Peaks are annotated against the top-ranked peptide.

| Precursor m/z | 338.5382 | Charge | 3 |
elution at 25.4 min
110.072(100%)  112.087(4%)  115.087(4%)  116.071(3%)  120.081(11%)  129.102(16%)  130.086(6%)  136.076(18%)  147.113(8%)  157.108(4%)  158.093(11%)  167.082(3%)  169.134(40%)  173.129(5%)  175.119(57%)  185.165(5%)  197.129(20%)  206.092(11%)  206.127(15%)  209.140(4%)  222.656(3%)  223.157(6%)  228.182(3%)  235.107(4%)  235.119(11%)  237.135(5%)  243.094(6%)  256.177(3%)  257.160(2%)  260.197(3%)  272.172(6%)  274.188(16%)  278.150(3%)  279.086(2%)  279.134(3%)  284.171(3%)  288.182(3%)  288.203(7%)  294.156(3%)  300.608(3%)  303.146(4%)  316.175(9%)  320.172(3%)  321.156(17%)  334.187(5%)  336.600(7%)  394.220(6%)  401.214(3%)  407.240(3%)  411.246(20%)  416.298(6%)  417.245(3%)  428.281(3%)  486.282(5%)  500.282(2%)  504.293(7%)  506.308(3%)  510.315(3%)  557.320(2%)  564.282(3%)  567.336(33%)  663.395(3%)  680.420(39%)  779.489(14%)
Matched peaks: immonium H (110.072), immonium R-NH3 (112.087), y1-H2O+ (157.108), y1-NH3+ (158.093), internal PV-CO (169.134), y1+ (175.119), internal PV (197.129), y3++ (206.127), internal VH-CO (209.140), b2+ (235.119), internal VH (237.135), y2-H2O+ (256.177), y2-NH3+ (257.160), y2+ (274.188), y5++ (284.171), internal GVH (294.156), b3-H2O+ (316.175), b3+ (334.187), y3-NH3+ (394.220), internal IGVH (407.240), y3+ (411.246), b5-H2O+ (486.282), b5+ (504.293), y4+ (510.315), y5+ (567.336), y6-NH3+ (663.395), y6+ (680.420), y7+ (779.489)
Interpretation: HPVIGVHVR
Estimated confidence: very strong
Runners-up: none
Formula: C46H76N16O10; Mass error: -0.3 ppm; Cleavages seen: 7 of 8; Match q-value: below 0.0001; From protein: Alpha-(1,6)-fucosyltransferase (FUT8, Q9BYC5); Position in protein: 357-365; Protein's organism: Homo sapiens; Measured neutral mass: 1012.593 Da; Stretches of unproven order: H1-P2

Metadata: Conditions of this sample: material: SDS-PAGE gel band of immunoprecipitate; treatment: immunoprecipitation with monoclonal antibody; extract: antibody pull-down, in-gel digest. Protein cleavage by trypsin. Peptides were fragmented with HCD.